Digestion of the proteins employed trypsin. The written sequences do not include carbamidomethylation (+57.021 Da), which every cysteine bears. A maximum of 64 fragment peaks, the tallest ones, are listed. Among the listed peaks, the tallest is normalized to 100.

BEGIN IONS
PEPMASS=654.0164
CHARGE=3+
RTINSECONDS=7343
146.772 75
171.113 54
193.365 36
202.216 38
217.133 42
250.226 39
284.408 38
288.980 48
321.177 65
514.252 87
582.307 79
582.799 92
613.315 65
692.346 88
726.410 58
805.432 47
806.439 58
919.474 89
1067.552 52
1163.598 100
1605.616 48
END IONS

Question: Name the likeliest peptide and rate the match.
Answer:
1) AVIDDVLAPFNLEEISSK (very strong)

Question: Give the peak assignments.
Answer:
321.177  y3
692.346  y6
805.432  y7
919.474  y8
1163.598  y10
582.307  y10 2+
171.113  b2
514.252  b5
613.315  b6
726.410  b7